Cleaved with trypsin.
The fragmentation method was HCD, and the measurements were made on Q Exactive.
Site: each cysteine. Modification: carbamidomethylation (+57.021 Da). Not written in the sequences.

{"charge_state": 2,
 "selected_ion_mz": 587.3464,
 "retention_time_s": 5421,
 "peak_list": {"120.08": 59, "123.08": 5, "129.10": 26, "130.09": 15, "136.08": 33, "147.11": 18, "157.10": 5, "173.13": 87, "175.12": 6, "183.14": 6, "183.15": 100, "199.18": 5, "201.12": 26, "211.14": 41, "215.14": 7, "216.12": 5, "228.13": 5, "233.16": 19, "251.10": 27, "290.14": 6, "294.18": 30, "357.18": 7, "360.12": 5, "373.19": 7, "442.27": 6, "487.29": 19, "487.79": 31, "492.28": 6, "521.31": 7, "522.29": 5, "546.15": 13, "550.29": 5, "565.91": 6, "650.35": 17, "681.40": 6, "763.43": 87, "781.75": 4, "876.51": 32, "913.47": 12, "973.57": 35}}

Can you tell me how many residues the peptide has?
10 residues.

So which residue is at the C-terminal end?
K, that is, lysine.

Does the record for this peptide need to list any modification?
No reportable modification.

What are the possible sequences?
TVPILENLFK, probability 0.99

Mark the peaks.
imm. F 120.08
y1-H2O+ 129.10
y1-NH3+ 130.09
y1+ 147.11
a2+ 173.13
internal PI-CO 183.15
b2+ 201.12
internal PI 211.14
internal NL 228.13
y2+ 294.18
internal LEN 357.18
y8++ 487.29
y4+ 521.31
y5+ 650.35
y6+ 763.43
y7+ 876.51
y8+ 973.57

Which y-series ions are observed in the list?
y1, y2, y4, y5, y6, y7 and y8.